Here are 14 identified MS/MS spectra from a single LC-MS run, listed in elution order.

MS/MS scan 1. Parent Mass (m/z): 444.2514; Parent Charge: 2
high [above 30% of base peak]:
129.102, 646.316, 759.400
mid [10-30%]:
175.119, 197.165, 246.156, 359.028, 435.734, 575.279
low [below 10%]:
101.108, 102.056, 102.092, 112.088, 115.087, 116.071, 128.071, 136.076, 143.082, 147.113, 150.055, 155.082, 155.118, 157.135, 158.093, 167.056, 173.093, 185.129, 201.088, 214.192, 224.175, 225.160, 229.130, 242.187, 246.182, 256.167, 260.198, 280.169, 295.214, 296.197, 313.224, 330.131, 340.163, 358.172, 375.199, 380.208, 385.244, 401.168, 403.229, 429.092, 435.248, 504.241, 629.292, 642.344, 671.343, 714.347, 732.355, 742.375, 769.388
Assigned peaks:
- a1, 101.11
- immonium E, 102.06
- immonium R-NH3, 112.09
- internal AA-CO, 115.09
- internal AA, 143.08
- internal LA-CO, 157.14
- y1-NH3, 158.09
- internal AE-CO, 173.09
- y1, 175.12
- internal LA, 185.13
- internal AE, 201.09
- a2, 214.19
- b2-H2O, 224.18
- b2-NH3, 225.16
- y2-NH3, 229.13
- b2, 242.19
- y2, 246.16
- internal LAA, 256.17
- b3-H2O, 295.21
- b3-NH3, 296.20
- b3, 313.22
- internal AEE, 330.13
- y3-NH3, 358.17
- y3, 375.20
- y7 2+, 380.21
- internal AAEE, 401.17
- p-H2O 2+, 435.25
- p-NH3 2+, 435.73
- y4, 504.24
- y5, 575.28
- y6-NH3, 629.29
- b6, 642.34
- y6, 646.32
- y7-NH3, 742.38
- y7, 759.40
Shortlist:
1. KLAAEEAR - secure

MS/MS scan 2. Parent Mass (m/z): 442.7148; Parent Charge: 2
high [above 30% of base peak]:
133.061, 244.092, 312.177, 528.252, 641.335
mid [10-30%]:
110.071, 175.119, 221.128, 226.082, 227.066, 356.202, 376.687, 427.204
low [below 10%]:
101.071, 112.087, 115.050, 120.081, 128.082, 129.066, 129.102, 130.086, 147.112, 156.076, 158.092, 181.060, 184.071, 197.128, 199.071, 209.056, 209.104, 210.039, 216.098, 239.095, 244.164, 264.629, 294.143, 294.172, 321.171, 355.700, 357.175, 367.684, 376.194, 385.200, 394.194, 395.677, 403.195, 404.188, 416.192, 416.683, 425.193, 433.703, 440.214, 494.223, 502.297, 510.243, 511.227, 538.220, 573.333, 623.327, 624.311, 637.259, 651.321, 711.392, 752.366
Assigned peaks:
- immonium Q, 101.07
- immonium H, 110.07
- immonium R-NH3, 112.09
- y1-NH3, 158.09
- y1, 175.12
- a2, 216.10
- b2-H2O, 226.08
- b2-NH3, 227.07
- b2, 244.09
- y4 2+, 264.63
- y2, 312.18
- y5 2+, 321.17
- b3, 357.18
- y6-H2O 2+, 376.19
- y6-NH3 2+, 376.69
- y6 2+, 385.20
- y3, 427.20
- b4-H2O, 440.21
- y4-H2O, 510.24
- y4-NH3, 511.23
- y4, 528.25
- y5-H2O, 623.33
- y5-NH3, 624.31
- y5, 641.34
- y6-NH3, 752.37
Shortlist:
1. DQLTDHR - secure

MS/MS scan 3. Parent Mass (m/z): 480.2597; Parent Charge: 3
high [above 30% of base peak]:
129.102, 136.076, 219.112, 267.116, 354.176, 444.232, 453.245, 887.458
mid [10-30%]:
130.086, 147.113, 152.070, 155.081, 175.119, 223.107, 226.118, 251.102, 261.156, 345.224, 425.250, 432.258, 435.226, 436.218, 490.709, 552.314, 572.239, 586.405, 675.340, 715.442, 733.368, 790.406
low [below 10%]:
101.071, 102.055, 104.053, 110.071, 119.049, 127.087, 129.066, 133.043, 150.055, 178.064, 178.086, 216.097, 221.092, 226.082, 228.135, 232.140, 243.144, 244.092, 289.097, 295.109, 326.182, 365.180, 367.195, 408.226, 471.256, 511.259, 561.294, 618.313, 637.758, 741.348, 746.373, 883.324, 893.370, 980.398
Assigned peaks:
- immonium Q, 101.07
- immonium E, 102.06
- a2, 127.09
- y1-H2O, 129.10
- y1-NH3, 130.09
- y1, 147.11
- b2, 155.08
- b3, 226.12
- internal GGK, 243.14
- a4, 326.18
- b4, 354.18
- y8 2+, 367.20
- a5, 425.25
- b5-NH3, 436.22
- y10 2+, 444.23
- b5, 453.25
- b6, 552.31
- y9, 790.41
- y10, 887.46
Shortlist:
1. PGAQVVPGGGGGKTEK - secure

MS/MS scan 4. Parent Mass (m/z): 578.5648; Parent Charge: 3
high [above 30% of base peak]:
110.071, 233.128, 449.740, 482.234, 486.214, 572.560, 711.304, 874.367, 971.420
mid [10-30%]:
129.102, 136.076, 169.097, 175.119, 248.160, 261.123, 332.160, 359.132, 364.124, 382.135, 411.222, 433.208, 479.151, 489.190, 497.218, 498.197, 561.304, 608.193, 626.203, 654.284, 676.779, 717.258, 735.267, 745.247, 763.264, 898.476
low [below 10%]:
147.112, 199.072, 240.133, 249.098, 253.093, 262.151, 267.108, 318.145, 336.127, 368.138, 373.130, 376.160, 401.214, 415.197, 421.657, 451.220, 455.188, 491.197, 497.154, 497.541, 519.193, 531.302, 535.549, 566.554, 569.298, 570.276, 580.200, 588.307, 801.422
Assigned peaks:
- immonium H, 110.07
- immonium Y, 136.08
- y1, 175.12
- internal PY-CO, 233.13
- internal EH-H2O, 249.10
- internal DH, 253.09
- internal PY, 261.12
- y2, 262.15
- internal EH, 267.11
- internal PYG, 318.15
- b3-H2O, 364.12
- b6-H2O 2+, 373.13
- b3, 382.14
- b7-H2O 2+, 421.66
- b4-H2O, 479.15
- y4, 482.23
- y9 2+, 486.21
- internal HDEH, 519.19
- y14 3+, 535.55
- p-H2O 3+, 572.56
- b5-H2O, 608.19
- b5, 626.20
- y6, 654.28
- y12 2+, 676.78
- y7, 711.30
- a6, 735.27
- b6-H2O, 745.25
- b6, 763.26
- y8, 874.37
- y9, 971.42
Shortlist:
1. EDHDEHPYGGDGYSR - secure

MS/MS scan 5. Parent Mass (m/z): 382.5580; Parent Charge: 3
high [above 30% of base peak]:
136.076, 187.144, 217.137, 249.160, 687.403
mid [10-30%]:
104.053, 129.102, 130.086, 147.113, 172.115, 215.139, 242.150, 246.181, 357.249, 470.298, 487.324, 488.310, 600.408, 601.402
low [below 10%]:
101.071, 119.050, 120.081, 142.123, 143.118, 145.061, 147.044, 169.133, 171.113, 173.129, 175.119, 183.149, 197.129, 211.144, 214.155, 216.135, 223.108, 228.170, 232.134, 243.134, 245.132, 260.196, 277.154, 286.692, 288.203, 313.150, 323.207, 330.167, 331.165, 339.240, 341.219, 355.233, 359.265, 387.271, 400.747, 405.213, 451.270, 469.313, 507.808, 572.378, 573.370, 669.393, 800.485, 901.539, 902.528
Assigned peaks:
- immonium M, 104.05
- y1-H2O, 129.10
- y1-NH3, 130.09
- y1, 147.11
- a2, 217.14
- b2, 245.13
- y2, 260.20
- y5 2+, 286.69
- internal TID, 330.17
- y3-H2O, 339.24
- y3, 357.25
- y7 2+, 400.75
- y8 2+, 451.27
- y9 2+, 507.81
- y5, 572.38
- y6-H2O, 669.39
- y6, 687.40
- y7, 800.49
- y8, 901.54
Shortlist:
1. MITIDSKPIK - secure

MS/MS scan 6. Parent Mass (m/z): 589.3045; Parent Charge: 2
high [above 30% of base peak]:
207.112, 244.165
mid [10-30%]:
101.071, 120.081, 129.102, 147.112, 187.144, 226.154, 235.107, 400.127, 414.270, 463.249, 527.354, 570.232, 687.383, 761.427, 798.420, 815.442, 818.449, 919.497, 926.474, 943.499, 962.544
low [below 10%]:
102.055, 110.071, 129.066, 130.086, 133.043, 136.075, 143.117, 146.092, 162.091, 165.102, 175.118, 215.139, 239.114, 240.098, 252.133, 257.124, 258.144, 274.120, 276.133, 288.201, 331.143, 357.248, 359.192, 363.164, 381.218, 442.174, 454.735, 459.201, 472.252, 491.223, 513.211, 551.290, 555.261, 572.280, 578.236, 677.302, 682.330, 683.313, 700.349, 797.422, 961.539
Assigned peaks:
- immonium Q, 101.07
- immonium F, 120.08
- y1-H2O, 129.10
- y1-NH3, 130.09
- immonium C(cam), 133.04
- y1, 147.11
- a2, 207.11
- y2-H2O, 226.15
- b2, 235.11
- y2, 244.17
- internal QQ, 257.12
- internal C(cam)L, 274.12
- internal FQ, 276.13
- internal C(cam)LG, 331.14
- y3, 357.25
- b3, 363.16
- y4, 414.27
- internal QC(cam)LG, 459.20
- y8 2+, 472.25
- b4, 491.22
- y5, 527.35
- y6, 687.38
- y7-NH3, 798.42
- y7, 815.44
- y8-NH3, 926.47
- y8, 943.50
Shortlist:
1. SFQQC(cam)LGLPK - secure

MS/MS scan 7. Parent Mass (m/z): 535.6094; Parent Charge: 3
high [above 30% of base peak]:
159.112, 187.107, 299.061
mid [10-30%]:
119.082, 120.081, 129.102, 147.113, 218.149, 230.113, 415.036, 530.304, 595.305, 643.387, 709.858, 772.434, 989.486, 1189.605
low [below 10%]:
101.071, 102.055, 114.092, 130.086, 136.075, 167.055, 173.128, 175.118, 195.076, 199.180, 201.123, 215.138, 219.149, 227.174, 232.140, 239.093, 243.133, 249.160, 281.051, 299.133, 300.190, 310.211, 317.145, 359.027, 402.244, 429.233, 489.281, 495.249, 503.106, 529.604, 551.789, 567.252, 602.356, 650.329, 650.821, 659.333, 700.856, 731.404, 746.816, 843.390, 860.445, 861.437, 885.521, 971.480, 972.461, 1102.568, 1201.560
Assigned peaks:
- immonium Q, 101.07
- immonium E, 102.06
- y1-H2O, 129.10
- y1-NH3, 130.09
- y1, 147.11
- a2, 159.11
- b2, 187.11
- y2-NH3, 201.12
- internal LE-CO, 215.14
- y2, 218.15
- internal TQ, 230.11
- internal LE, 243.13
- internal TQS-H2O, 299.13
- internal TQS, 317.15
- y4, 489.28
- y8 2+, 495.25
- p-H2O 3+, 529.60
- y9 2+, 551.79
- y10 2+, 595.31
- y5, 602.36
- y11-H2O 2+, 650.33
- y11-NH3 2+, 650.82
- y11 2+, 659.33
- y12-H2O 2+, 700.86
- y12 2+, 709.86
- y6, 731.40
- y7, 860.45
- y8-H2O, 971.48
- y8-NH3, 972.46
- y8, 989.49
- y9, 1102.57
- y10, 1189.61
Shortlist:
1. SVTQSLEEEIRDAK - secure
Another precursor seems to contribute: SVIELGAGIGR (2+, m/z 536.31): y1 175.12, y2 232.14, b3 300.19, y4 402.24, b4 429.23, y6 530.30, y7 643.39, y8 772.43

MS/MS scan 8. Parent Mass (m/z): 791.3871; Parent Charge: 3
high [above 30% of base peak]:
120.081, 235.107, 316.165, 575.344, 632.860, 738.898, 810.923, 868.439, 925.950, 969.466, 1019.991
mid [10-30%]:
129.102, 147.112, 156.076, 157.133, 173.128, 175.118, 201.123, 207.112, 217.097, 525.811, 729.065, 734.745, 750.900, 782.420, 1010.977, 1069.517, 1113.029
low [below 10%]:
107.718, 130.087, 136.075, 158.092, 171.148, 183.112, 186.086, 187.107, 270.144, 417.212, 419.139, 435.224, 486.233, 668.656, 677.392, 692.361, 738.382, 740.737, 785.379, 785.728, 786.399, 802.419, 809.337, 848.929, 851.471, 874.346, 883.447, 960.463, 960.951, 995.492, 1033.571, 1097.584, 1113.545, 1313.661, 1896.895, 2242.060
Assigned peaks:
- immonium F, 120.08
- y1-NH3, 158.09
- internal VT-CO, 173.13
- y1, 175.12
- internal VT-H2O, 183.11
- internal SV, 187.11
- internal VT, 201.12
- a2, 207.11
- b2-H2O, 217.10
- b2, 235.11
- b3-H2O, 316.17
- b4-H2O, 417.21
- internal TSDD, 419.14
- b4, 435.22
- y10 2+, 525.81
- y11 2+, 575.34
- y12 2+, 632.86
- y14 2+, 738.90
- y15 2+, 782.42
- p-H2O 3+, 785.38
- y16-NH3 2+, 802.42
- y16 2+, 810.92
- y17 2+, 868.44
- y18 2+, 925.95
- y19-H2O 2+, 960.46
- y19-NH3 2+, 960.95
- y19 2+, 969.47
- y20-H2O 2+, 1010.98
- y20 2+, 1019.99
- y21 2+, 1069.52
Shortlist:
1. FSVTSDDGSPDDVPQAAAAPLRR - secure

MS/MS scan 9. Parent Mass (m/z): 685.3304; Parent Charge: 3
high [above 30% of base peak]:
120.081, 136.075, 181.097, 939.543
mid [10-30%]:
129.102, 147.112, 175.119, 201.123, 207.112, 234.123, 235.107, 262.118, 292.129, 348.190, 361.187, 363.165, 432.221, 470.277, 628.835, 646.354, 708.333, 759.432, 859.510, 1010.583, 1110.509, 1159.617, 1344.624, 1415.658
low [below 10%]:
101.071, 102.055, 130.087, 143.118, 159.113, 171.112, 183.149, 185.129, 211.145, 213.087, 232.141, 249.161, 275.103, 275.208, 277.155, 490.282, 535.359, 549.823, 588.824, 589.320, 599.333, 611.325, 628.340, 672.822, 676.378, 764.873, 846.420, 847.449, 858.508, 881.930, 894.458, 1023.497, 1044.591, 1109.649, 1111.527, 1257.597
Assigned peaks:
- immonium Q, 101.07
- immonium E, 102.06
- immonium F, 120.08
- y1-H2O, 129.10
- y1-NH3, 130.09
- immonium Y, 136.08
- y1, 147.11
- b2-NH3, 275.10
- y2, 275.21
- b2, 292.13
- internal AYL, 348.19
- b3, 363.17
- y4, 535.36
- y11 2+, 672.82
- y12 2+, 708.33
- y13 2+, 764.87
- y14 2+, 846.42
- y15 2+, 881.93
- y7, 894.46
- y8, 1023.50
- y9, 1110.51
- y10, 1257.60
- y11, 1344.62
- y12, 1415.66
Shortlist:
1. YQAYLASFSEDEDFLKK - secure
Another precursor seems to contribute: NFVAPPNMIVIR (2+, m/z 685.88): y1 175.12, b2 262.12, b3 361.19, b4 432.22, y8 939.54, y9 1010.58, y10 1109.65

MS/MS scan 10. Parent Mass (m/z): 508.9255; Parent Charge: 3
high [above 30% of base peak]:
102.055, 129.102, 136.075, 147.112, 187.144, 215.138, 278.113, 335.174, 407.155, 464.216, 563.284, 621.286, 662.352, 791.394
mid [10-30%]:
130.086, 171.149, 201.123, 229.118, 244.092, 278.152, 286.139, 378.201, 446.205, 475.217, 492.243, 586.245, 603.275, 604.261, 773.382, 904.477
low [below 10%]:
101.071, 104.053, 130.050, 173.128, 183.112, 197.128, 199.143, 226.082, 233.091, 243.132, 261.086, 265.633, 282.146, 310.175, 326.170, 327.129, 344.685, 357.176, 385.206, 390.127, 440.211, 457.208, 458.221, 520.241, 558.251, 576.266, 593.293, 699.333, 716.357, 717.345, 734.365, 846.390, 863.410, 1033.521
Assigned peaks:
- immonium E, 102.06
- immonium M, 104.05
- y1-H2O, 129.10
- y1-NH3, 130.09
- immonium Y, 136.08
- y1, 147.11
- internal VV-CO, 171.15
- a2, 187.14
- b2-H2O, 197.13
- internal VV, 199.14
- internal EV-CO, 201.12
- b2, 215.14
- internal NE-H2O, 226.08
- internal EV, 229.12
- internal EL, 243.13
- internal NE, 244.09
- internal YN, 278.11
- y2, 278.15
- y5 2+, 282.15
- internal VEG, 286.14
- y3, 335.17
- internal NEL, 357.18
- b3, 378.20
- internal VVEG, 385.21
- internal YNE, 407.16
- y4-H2O, 446.21
- y4, 464.22
- b4-NH3, 475.22
- b4, 492.24
- internal LYNE, 520.24
- y5, 563.28
- a5, 593.29
- b5-H2O, 603.28
- b5-NH3, 604.26
- b5, 621.29
- y6, 662.35
- b6-H2O, 716.36
- b6-NH3, 717.35
- b6, 734.37
- y7-H2O, 773.38
- y7, 791.39
- b7-NH3, 846.39
- b7, 863.41
- y8, 904.48
- y9, 1033.52
Shortlist:
1. TLYNELEVVEGMK - secure

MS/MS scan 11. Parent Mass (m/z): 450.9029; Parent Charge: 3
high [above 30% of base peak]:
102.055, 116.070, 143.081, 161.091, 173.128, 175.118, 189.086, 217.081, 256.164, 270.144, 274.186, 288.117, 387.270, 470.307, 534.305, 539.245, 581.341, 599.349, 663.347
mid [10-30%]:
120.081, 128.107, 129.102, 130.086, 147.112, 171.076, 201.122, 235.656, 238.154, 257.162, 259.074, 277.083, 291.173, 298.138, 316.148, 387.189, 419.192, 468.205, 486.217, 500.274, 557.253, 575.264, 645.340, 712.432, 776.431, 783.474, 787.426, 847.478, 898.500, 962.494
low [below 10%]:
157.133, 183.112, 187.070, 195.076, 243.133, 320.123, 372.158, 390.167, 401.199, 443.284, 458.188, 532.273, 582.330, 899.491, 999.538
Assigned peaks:
- immonium E, 102.06
- a2, 161.09
- b2-H2O, 171.08
- internal TV-CO, 173.13
- y1, 175.12
- internal TV-H2O, 183.11
- internal DA, 187.07
- b2, 189.09
- internal TV, 201.12
- internal TD, 217.08
- internal LE, 243.13
- y2-NH3, 257.16
- internal EM(ox)-H2O, 259.07
- b3-H2O, 270.14
- y2, 274.19
- internal EM(ox), 277.08
- internal TDA, 288.12
- internal VTD-H2O, 298.14
- internal VTD, 316.15
- internal LEM(ox)-H2O, 372.16
- y3, 387.27
- internal LEM(ox), 390.17
- internal TDAL, 401.20
- y4-CH4SO, 470.31
- b5-H2O, 486.22
- y9-CH4SO 2+, 500.27
- y9 2+, 532.27
- y4, 534.31
- b6-H2O, 557.25
- b6, 575.26
- y5-CH4SO, 599.35
- y5-H2O, 645.34
- y5, 663.35
- y6-CH4SO, 712.43
- y6, 776.43
- y7-CH4SO, 783.47
- y8-CH4SO, 898.50
- y8, 962.49
- y9-CH4SO, 999.54
Shortlist:
1. STVTDALEM(ox)LVR - secure

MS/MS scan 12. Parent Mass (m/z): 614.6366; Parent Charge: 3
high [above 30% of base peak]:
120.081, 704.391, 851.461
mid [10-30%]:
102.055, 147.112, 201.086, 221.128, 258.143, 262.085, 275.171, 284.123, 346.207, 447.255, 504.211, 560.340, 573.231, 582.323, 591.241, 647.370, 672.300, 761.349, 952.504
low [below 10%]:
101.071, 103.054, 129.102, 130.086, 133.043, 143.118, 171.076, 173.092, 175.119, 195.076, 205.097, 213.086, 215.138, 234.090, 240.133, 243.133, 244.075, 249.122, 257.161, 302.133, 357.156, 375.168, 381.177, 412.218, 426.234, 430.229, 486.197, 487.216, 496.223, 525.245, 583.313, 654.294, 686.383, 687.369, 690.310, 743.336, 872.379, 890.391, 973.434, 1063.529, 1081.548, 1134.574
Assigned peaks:
- immonium Q, 101.07
- immonium E, 102.06
- immonium F, 120.08
- y1-H2O, 129.10
- y1-NH3, 130.09
- a1, 133.04
- y1, 147.11
- internal TA, 173.09
- internal AE, 201.09
- internal FG, 205.10
- internal TL, 215.14
- internal TF-CO, 221.13
- a2, 234.09
- internal LE, 243.13
- b2-H2O, 244.08
- internal TF, 249.12
- y2-H2O, 257.16
- y2-NH3, 258.14
- b2, 262.09
- y2, 275.17
- internal AET-H2O, 284.12
- internal AET, 302.13
- y3, 346.21
- b3-H2O, 357.16
- b3, 375.17
- y8 2+, 426.23
- y4-NH3, 430.23
- y4, 447.26
- b4-H2O, 486.20
- b4, 504.21
- y5, 560.34
- b5-H2O, 573.23
- b5, 591.24
- y6, 647.37
- b6-H2O, 672.30
- y7-H2O, 686.38
- y7-NH3, 687.37
- b6, 690.31
- y7, 704.39
- b7-H2O, 743.34
- b7, 761.35
- y8, 851.46
- b8-H2O, 872.38
- b8, 890.39
- y9, 952.50
- b9-H2O, 973.43
- y10-H2O, 1063.53
- y10, 1081.55
- y11-H2O, 1134.57
Shortlist:
1. C(cam)TLESVAETFGSLTAQK - secure

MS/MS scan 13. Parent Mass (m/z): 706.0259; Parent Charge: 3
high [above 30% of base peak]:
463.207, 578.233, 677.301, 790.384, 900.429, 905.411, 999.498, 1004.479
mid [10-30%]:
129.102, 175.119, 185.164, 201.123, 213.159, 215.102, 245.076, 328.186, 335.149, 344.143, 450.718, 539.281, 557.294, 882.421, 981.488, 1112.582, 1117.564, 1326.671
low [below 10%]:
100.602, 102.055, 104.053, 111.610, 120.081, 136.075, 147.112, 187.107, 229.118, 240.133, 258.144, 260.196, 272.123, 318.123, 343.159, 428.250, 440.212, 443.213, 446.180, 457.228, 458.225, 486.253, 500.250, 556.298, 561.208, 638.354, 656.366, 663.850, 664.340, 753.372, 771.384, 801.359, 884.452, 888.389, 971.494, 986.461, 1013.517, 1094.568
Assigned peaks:
- a1, 102.06
- y1, 175.12
- internal VI-CO, 185.16
- internal VD-CO, 187.11
- internal EV-CO, 201.12
- internal VI, 213.16
- internal VD, 215.10
- internal EV, 229.12
- b2-H2O, 240.13
- internal DE, 245.08
- b2, 258.14
- y2-NH3, 318.12
- internal IVD, 328.19
- y2, 335.15
- internal VDQ, 343.16
- internal VDE, 344.14
- internal KEAV, 428.25
- b4-H2O, 440.21
- internal VVDE, 443.21
- y3-NH3, 446.18
- b8 2+, 450.72
- internal DEVI, 457.23
- b4, 458.23
- y3, 463.21
- b9 2+, 500.25
- b5-H2O, 539.28
- b5, 557.29
- y4-NH3, 561.21
- y4, 578.23
- b6-H2O, 638.35
- y11-H2O 2+, 664.34
- y5, 677.30
- b7-H2O, 753.37
- b7, 771.38
- y6, 790.38
- b8-H2O, 882.42
- y7-NH3, 888.39
- b8, 900.43
- y7, 905.41
- b9-H2O, 981.49
- y8-H2O, 986.46
- b9, 999.50
- y8, 1004.48
- b10-H2O, 1094.57
- b10, 1112.58
- y9, 1117.56
- b12, 1326.67
Shortlist:
1. EKEAVVDEVIVDLVDQC(cam)R - secure

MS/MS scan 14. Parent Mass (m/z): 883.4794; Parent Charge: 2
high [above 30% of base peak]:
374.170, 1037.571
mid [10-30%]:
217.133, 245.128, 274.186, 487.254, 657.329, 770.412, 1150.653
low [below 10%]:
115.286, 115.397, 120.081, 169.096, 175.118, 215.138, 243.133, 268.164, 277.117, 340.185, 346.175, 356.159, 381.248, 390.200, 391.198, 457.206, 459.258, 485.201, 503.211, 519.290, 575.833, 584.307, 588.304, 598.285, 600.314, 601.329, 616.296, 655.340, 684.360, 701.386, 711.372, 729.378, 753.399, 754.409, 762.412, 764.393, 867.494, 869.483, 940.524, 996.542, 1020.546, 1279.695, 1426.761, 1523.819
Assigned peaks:
- immonium F, 120.08
- internal PA, 169.10
- y1, 175.12
- a2, 215.14
- internal PF-CO, 217.13
- b2, 243.13
- internal PF, 245.13
- internal PAV, 268.16
- y2, 274.19
- internal FE, 277.12
- b3, 340.19
- internal EPF-H2O, 356.16
- internal EPF, 374.17
- internal LPAV, 381.25
- internal FEL, 390.20
- a4, 459.26
- b4, 487.25
- internal EPFE, 503.21
- y10 2+, 519.29
- y11 2+, 575.83
- internal PFELP, 584.31
- a5, 588.30
- b5-H2O, 598.29
- y5, 600.31
- b5, 616.30
- internal PFELPA, 655.34
- y6, 657.33
- a6, 701.39
- b6-H2O, 711.37
- b6, 729.38
- y14 2+, 762.41
- y7, 770.41
- y8, 869.48
- y9, 940.52
- b9, 996.54
- y10-NH3, 1020.55
- y10, 1037.57
- y11, 1150.65
- y12, 1279.70
- y13, 1426.76
- y14, 1523.82
Shortlist:
1. IEPFELPAVLGPNDVR - secure

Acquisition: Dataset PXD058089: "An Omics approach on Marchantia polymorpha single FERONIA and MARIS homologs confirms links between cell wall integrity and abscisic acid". The analysed material came from Marchantia polymorpha. Sample conditions: run type: fraction series; material: thallus with rhizoids; pooled conditions: Tak-1, Tak-2, Mpfer-1, Mpmri-1; extract: strong cation exchange fractionation; fraction: SCX fraction 7. Proteolysis was carried out with trypsin. Instrument: Q Exactive Plus; fragmentation: HCD.